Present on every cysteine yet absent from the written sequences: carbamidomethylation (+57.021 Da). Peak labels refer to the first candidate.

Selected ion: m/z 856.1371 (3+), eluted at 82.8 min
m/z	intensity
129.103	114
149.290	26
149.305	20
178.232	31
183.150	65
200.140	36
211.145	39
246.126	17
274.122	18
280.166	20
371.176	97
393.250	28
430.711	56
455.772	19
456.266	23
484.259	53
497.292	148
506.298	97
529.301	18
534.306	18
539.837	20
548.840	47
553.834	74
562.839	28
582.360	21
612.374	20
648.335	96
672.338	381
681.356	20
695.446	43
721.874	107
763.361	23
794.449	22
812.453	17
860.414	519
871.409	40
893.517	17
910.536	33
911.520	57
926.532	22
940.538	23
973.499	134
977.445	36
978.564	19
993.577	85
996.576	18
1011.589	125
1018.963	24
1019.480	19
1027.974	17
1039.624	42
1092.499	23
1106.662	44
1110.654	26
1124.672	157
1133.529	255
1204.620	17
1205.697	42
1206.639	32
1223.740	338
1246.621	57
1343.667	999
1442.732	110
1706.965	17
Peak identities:
648.335  y6+
763.361  y7+
860.414  y8+
430.711  y8++
973.499  y9+
1133.529  y10+
1246.621  y11+
1343.667  y12+
672.338  y12++
1442.732  y13+
721.874  y13++
582.360  b6+
695.446  b7+
910.536  b9+
455.772  b9++
1011.589  b10+
506.298  b10++
1124.672  b11+
562.839  b11++
1223.740  b12+
612.374  b12++
393.250  b4-NH3+
893.517  b9-NH3+
993.577  b10-H2O+
497.292  b10-H2O++
1106.662  b11-H2O+
553.834  b11-H2O++
183.150  int(PI-CO)
200.140  int(AK)
211.145  int(PI)
246.126  int(IC-CO)
274.122  int(IC)
371.176  int(PIC)
484.259  int(PICL)
Proposed sequence: LAKPATLSQTIVPICLPDSGLSER
Certainty: 99%
PTMs: only the fixed ones; Chemical formula: C112H192N30O36S; Monoisotopic mass: 2565.3836 Da; Precursor error: +2.3 ppm; Bonds covered: 12 of 23; Precursor neutral mass: 2565.389 Da

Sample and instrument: Digestion: trypsin. Data were collected with HCD fragmentation on Orbitrap Fusion Lumos.